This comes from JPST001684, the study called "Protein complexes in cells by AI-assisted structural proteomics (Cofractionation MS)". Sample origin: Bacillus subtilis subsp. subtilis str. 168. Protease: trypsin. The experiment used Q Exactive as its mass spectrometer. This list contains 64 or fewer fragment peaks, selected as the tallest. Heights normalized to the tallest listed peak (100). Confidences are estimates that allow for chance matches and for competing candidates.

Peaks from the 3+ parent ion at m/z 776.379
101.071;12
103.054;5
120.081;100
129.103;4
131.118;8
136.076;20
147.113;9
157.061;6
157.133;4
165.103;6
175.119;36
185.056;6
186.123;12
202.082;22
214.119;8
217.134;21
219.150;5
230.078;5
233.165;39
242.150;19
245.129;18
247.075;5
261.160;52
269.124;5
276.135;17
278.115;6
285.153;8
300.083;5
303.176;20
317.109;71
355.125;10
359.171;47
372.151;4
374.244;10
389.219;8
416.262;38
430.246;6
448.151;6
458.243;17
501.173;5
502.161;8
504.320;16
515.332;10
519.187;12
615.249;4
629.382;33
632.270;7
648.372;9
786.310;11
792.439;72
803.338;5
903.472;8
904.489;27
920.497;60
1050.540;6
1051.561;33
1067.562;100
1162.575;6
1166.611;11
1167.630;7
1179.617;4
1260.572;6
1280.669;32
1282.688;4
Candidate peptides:
1. SNDMALGNPFNVFQYNVLQR, 0.99
Mods: none
Calculated mass: 2326.1165 Da
Share of listed intensity explained: 76%
Bonds covered: 15 of 19
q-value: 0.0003
Measured neutral mass: 2326.115 Da
Matched peaks:
- 101.07: immonium Q
- 120.08: immonium F
- 136.08: immonium Y
- 175.12: y1
- 185.06: b2-NH3
- 186.12: internal NV-CO
- 202.08: b2
- 214.12: internal NV
- 217.13: internal PF-CO
- 230.08: internal ND
- 242.15: internal LQ
- 245.13: internal PF
- 247.08: internal DM
- 269.12: internal GNP
- 276.14: internal FQ
- 278.12: internal YN
- 285.15: internal LGN
- 300.08: b3-NH3
- 303.18: y2
- 317.11: b3
- 359.17: internal NPF
- 416.26: y3
- 448.15: b4
- 458.24: internal PFNV
- 501.17: b5-H2O
- 502.16: b5-NH3
- 515.33: y4
- 519.19: b5
- 615.25: b6-NH3
- 629.38: y5
- 632.27: b6
- 786.31: b8-NH3
- 792.44: y6
- 803.34: b8
- 903.47: y7-NH3
- 920.50: y7
- 1050.54: y8-NH3
- 1067.56: y8
- 1260.57: b12
- 1280.67: y10